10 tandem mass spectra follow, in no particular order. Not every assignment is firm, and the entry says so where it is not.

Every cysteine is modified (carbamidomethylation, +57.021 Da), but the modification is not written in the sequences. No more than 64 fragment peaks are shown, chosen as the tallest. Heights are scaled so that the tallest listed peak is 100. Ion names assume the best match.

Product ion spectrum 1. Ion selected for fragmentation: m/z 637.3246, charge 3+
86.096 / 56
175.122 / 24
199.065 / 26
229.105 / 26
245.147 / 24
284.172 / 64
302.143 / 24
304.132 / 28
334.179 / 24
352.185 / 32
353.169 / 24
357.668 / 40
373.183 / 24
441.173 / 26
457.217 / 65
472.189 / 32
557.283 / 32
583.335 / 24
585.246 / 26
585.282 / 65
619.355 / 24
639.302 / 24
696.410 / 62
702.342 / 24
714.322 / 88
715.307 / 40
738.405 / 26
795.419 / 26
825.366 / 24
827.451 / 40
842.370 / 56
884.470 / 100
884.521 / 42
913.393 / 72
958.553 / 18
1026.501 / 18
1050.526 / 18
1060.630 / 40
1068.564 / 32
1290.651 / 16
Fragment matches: 884.470 y7, 714.322 b6, 457.217 b8^2+, 585.282 b5, 284.172 y2, 696.410 y5, 86.096 Imm-L/I, 842.370 b7, 357.668 b6^2+, 827.451 y6, 472.189 b4, 557.283 a5, 583.335 y4, 825.366 b7-17, 1026.501 b9
Ranking:
1. HGYNIEQALGMLLWHK - near certain, 99%
Theoretical neutral mass: 1908.9669 Da; Backbone bonds with an ion: 10 of 15; Source protein: REST corepressor 2 (RCOR2, Q8IZ40)

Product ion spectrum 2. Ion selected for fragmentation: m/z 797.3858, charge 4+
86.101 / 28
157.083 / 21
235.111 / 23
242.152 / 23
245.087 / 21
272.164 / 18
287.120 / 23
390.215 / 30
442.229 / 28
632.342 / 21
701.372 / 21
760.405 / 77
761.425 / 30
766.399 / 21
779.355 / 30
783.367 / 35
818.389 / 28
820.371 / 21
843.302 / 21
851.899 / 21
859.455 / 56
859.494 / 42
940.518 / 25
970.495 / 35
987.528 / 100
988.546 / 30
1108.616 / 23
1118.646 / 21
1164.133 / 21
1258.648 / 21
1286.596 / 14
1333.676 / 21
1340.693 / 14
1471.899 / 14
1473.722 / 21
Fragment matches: 987.528 y9, 760.405 y7, 859.455 y8, 970.495 y9-17, 390.215 y3, 632.342 y5, 843.302 b7-17
Ranking:
1. [Acetyl]-MDPSNWSSFIFQGHAQNPLQVGAELQSR - toss-up, 60%

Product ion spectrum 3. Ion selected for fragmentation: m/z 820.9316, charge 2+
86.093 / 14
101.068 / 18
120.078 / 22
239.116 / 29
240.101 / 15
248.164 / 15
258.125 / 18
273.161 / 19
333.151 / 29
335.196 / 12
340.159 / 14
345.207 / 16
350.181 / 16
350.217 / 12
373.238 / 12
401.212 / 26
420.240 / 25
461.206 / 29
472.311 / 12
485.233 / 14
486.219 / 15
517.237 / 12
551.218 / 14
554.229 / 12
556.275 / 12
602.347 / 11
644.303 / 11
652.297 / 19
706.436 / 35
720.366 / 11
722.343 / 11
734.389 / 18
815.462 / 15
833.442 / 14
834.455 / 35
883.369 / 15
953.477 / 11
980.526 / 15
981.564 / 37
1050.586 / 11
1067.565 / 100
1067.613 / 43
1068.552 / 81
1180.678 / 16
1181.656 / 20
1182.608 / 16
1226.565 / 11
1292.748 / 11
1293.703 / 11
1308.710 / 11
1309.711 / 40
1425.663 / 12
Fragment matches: 1067.565 y10, 333.151 b3, 461.206 b4, 420.240 y4, 120.078 Imm-F, 734.389 y7, 1180.678 y11, 248.164 y2, 815.462 y8-18, 980.526 y9, 86.093 Imm-L/I, 556.275 b5-18, 644.303 b6-17, 602.347 y6-18, 1308.710 y12
Ranking:
1. GFQQISFVNSIATTK - very likely, 90%
Theoretical neutral mass: 1639.8570 Da; Backbone bonds with an ion: 7 of 14; Source protein: DNA topoisomerase 2-beta (TOP2B, Q02880)

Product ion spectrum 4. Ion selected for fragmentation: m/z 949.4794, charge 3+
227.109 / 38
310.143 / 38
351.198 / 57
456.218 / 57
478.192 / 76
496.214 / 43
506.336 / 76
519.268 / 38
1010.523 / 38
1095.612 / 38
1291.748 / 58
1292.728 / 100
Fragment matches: 478.192 b5-18, 506.336 y4, 1291.748 y11, 496.214 b5, 1095.612 y9
Ranking:
1. [Gln->pyro-Glu]-QGEPTEQPEWYVGAPVAYVQQIFVK - toss-up, 60%

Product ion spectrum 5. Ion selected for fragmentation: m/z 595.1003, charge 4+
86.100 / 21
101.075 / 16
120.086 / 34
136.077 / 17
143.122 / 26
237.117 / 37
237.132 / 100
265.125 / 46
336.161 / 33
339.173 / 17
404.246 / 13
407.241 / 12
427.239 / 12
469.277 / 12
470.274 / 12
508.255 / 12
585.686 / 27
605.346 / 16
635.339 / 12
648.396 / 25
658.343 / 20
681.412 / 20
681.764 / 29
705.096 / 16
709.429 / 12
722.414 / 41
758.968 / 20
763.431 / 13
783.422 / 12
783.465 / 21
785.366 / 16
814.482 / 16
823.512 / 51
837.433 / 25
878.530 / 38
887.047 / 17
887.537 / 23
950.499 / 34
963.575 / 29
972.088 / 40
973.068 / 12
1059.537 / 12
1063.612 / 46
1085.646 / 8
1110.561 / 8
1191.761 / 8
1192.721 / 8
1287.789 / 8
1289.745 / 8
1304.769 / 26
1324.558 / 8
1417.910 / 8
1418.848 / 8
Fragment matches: 1063.612 y8, 265.125 b2, 722.414 y5, 972.088 y16^2+, 878.530 y14-17^2+, 950.499 y7, 336.161 b3, 963.575 y16-17^2+, 1304.769 y10, 648.396 y16^3+, 837.433 y6, 681.412 y17^3+, 758.968 y12^2+, 887.047 y14^2+, 136.077 Imm-Y, 814.482 y13-17^2+, 605.346 b6, 705.096 y18^3+, 709.429 y11^2+, 469.277 internal-IQQV
Ranking:
1. TYAVGIQQVLLKILDQYRQK - very likely, 90%
Theoretical neutral mass: 2376.3529 Da; Backbone bonds with an ion: 11 of 19; Source protein: Importin-8 (IPO8, O15397)

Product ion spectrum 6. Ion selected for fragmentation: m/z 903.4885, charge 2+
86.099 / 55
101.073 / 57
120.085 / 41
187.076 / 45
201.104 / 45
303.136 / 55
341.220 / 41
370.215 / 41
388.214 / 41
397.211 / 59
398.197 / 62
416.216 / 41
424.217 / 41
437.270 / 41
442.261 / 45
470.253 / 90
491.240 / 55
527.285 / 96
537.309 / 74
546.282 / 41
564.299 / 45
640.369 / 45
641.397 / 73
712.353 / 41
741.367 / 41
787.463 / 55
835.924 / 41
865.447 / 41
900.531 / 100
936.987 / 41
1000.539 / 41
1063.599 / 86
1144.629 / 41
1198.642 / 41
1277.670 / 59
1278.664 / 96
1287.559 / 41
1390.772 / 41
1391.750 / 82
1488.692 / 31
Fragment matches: 900.531 y8, 527.285 y5, 470.253 y4, 1063.599 y9, 537.309 internal-YIFL, 398.197 b5-18, 397.211 internal-LGPE, 1277.670 y11, 86.099 Imm-L/I, 640.369 y6, 341.220 internal-GGIL, 1144.629 y10-18, 1390.772 y12, 416.216 b5
Ranking:
1. STGGILDVYIFLGPEPK - very likely, 85%
2. STGGILDVYIFLGEPPK - long shot, 5%
Theoretical neutral mass: 1804.9611 Da; Backbone bonds with an ion: 7 of 16; Source protein: Lysosomal alpha-glucosidase (GAA, P10253)

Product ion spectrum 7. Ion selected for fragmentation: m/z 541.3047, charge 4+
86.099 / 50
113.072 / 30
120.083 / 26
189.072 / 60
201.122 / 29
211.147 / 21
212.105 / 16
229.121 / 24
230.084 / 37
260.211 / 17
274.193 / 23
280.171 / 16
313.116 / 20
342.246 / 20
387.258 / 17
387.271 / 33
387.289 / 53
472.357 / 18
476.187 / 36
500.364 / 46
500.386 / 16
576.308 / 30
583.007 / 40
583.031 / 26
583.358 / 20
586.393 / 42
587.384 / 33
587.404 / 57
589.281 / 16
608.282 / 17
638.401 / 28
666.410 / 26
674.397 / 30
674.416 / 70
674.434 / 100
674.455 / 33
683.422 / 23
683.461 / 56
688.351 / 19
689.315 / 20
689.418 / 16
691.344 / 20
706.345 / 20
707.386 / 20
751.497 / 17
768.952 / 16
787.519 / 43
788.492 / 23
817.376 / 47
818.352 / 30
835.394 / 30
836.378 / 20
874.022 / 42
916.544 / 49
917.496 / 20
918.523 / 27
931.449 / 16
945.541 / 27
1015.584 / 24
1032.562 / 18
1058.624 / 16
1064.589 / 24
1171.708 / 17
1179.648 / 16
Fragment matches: 683.461 y6-17, 86.099 Imm-L/I, 916.544 y8, 500.364 y4, 787.519 y7, 587.384 y5, 688.351 b14^2+
Ranking:
1. ITVTAHTDVGPGPESLSVLIR - toss-up, 60%

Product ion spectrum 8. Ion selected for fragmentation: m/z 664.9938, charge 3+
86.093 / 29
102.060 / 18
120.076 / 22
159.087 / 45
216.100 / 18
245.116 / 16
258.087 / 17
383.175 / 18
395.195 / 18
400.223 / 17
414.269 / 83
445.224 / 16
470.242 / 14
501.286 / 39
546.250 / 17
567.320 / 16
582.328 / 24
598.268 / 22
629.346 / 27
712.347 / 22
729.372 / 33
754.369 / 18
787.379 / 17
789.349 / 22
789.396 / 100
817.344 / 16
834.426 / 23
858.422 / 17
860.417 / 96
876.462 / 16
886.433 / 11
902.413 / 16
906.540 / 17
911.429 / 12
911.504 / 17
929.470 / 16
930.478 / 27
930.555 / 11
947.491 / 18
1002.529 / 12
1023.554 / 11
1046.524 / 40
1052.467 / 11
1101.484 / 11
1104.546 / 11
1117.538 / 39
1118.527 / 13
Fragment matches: 789.396 y7, 860.417 y8, 414.269 y4, 1046.524 y9, 1117.538 y10, 729.372 b7, 712.347 b7-17, 216.100 b2, 395.195 y7^2+, 947.491 b9, 858.422 b8-18, 400.223 b4, 876.462 b8, 929.470 b9-18
Ranking:
1. QSLAESLFAWACQSPLGK - very likely, 90%
Theoretical neutral mass: 1991.9775 Da; Backbone bonds with an ion: 8 of 17; Source protein: Nuclear pore complex protein Nup205 (NUP205, Q92621)

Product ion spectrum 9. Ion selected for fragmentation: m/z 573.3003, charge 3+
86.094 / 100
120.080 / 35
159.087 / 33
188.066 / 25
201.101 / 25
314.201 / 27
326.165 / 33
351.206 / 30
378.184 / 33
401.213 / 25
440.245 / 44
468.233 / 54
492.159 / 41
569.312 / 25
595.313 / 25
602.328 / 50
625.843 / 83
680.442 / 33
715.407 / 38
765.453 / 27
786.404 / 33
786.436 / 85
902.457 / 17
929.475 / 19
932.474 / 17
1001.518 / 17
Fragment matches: 86.094 Imm-L/I, 786.436 y7, 625.843 y11^2+, 468.233 b4, 602.328 y5, 715.407 y6, 569.312 y10^2+, 932.474 b8
Ranking:
1. [Gln->pyro-Glu]-QGLWLDVHALGELQR - very likely, 90%
Theoretical neutral mass: 1716.8948 Da; Backbone bonds with an ion: 5 of 14; Source protein: Alanine--tRNA ligase, mitochondrial (AARS2, Q5JTZ9)

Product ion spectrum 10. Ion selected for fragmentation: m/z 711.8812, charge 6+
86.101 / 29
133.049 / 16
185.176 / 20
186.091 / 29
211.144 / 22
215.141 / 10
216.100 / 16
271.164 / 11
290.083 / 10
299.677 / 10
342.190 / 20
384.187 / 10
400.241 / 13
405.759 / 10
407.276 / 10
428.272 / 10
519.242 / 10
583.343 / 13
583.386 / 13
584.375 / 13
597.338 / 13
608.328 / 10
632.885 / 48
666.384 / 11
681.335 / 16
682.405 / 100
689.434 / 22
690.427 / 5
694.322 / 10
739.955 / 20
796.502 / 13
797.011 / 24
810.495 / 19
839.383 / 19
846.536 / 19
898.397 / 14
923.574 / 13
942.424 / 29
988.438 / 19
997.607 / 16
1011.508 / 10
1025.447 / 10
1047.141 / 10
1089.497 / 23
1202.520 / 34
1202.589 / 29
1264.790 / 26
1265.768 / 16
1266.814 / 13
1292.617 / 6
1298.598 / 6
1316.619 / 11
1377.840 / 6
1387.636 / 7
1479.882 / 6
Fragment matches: 682.405 y7, 632.885 y12^2+, 942.424 b8, 1202.589 b10, 1089.497 b9, 689.434 y13^2+, 739.955 y14^2+, 810.495 y8, 400.241 y4, 597.338 b5, 796.502 y15^2+, 923.574 y9, 1316.619 b12, 405.759 y8^2+, 694.322 b13^2+, 1387.636 b13, 1298.598 b12-18, 1377.840 y13
Ranking:
1. TPELRDDDFLGGAECSLGQIVSSQVLTLPLMLKPGKPAGR - very likely, 90%
Theoretical neutral mass: 4265.2188 Da; Backbone bonds with an ion: 14 of 39; Source protein: Copine-1 (CPNE1, Q99829)

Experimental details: Species sampled: Homo sapiens. Cleavage enzyme: trypsin. Instrument: TripleTOF 5600.